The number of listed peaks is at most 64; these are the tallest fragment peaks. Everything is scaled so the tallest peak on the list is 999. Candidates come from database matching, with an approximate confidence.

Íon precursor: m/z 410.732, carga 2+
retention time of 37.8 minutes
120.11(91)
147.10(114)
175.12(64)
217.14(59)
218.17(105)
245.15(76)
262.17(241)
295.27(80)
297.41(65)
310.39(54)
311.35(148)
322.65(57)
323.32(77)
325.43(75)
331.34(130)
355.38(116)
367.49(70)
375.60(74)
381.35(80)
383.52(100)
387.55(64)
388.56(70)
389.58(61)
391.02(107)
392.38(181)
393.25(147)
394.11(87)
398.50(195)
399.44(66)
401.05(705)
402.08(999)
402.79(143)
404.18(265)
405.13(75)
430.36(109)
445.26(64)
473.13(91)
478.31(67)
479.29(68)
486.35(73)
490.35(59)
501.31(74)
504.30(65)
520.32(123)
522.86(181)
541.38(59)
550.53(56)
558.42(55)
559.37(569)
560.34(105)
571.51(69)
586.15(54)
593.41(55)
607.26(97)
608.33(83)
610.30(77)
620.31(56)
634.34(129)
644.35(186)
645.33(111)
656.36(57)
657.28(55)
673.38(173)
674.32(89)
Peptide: FNEVLAK - very strong, 99%
Modifications: none | Elemental formula: C38H61N9O11 | Monoisotopic mass: 819.4491 Da | Cleavages seen: 6 of 6 | Stretches of unproven order: none
Assignments:
120.11(91) unassigned
147.10(114) y1
175.12(64) unassigned
217.14(59) unassigned
218.17(105) y2
245.15(76) b2-NH3
262.17(241) b2
295.27(80) unassigned
297.41(65) unassigned
310.39(54) unassigned
311.35(148) unassigned
322.65(57) unassigned
323.32(77) unassigned
325.43(75) unassigned
331.34(130) y3
355.38(116) unassigned
367.49(70) unassigned
375.60(74) unassigned
381.35(80) unassigned
383.52(100) unassigned
387.55(64) unassigned
388.56(70) unassigned
389.58(61) unassigned
391.02(107) unassigned
392.38(181) unassigned
393.25(147) unassigned
394.11(87) unassigned
398.50(195) unassigned
399.44(66) unassigned
401.05(705) unassigned
402.08(999) p-H2O 2+
402.79(143) unassigned
404.18(265) unassigned
405.13(75) unassigned
430.36(109) y4
445.26(64) unassigned
473.13(91) b4-NH3
478.31(67) unassigned
479.29(68) unassigned
486.35(73) unassigned
490.35(59) b4
501.31(74) unassigned
504.30(65) unassigned
520.32(123) unassigned
522.86(181) unassigned
541.38(59) y5-H2O
550.53(56) unassigned
558.42(55) unassigned
559.37(569) y5
560.34(105) y5 isotope
571.51(69) unassigned
586.15(54) unassigned
593.41(55) unassigned
607.26(97) unassigned
608.33(83) unassigned
610.30(77) unassigned
620.31(56) unassigned
634.34(129) unassigned
644.35(186) unassigned
645.33(111) unassigned
656.36(57) unassigned
657.28(55) unassigned
673.38(173) y6
674.32(89) unassigned

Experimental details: organism=Magallana gigas. Experimental condition: material: gill mitochondria; extract: phosphoprotein-enriched mitochondrial proteins. Proteins were cut into peptides with trypsin. Fragmentation type: CID. Fragment tolerance: 0.5 m/z.